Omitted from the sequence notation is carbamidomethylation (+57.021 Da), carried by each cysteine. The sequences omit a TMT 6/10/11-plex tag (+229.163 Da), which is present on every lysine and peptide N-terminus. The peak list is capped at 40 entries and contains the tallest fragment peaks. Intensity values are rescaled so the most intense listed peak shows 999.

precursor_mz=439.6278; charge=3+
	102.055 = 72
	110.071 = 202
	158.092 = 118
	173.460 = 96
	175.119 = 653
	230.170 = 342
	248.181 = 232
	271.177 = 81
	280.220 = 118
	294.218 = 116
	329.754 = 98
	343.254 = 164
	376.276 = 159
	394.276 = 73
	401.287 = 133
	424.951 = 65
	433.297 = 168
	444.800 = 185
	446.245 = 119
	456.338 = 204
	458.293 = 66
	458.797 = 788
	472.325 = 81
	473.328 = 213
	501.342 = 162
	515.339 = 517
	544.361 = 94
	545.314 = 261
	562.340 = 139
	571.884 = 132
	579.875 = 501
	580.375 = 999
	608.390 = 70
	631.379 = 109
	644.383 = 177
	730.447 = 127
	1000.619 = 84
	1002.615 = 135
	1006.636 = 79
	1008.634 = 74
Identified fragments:
- y1 +R, 175.119
- y3 +LL, 401.287
- y5 +TE, 631.379
- y6 +V, 730.447
- b1^2+ +K, 294.218
- b3^2+ +VT, 394.276
- b4^2+ +E, 458.797
- b5^2+ +L, 515.339
- b6^2+ +L, 571.884
- y1-NH3, 158.092
- y2-NH3, 271.177
- imm(E), 102.055
- tag ion, 230.170
Proposed peptides:
- KVTELLR | very likely
- KLSELLR | long shot
More than one peptide fits the precursor and some of the fragments.
Modified residues: only the fixed ones
Elemental formula: C54[13C]8H111N13[15N]2O15
Calculated mass: 1315.8593 Da
Precursor error: +1.7 ppm
Backbone bonds with an ion: 6 of 6
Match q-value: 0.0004
Organism: Homo sapiens
Measured neutral mass: 1315.862 Da
Order not shown by the fragments: none

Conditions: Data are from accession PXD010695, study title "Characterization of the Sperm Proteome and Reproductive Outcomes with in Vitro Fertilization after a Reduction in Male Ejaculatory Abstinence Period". Sampled organism(s): Homo sapiens. Recorded for this sample: material: sperm from semen; clinical group: normal. The peptides come from proteins digested with trypsin. Run on Orbitrap Fusion, fragmented with HCD.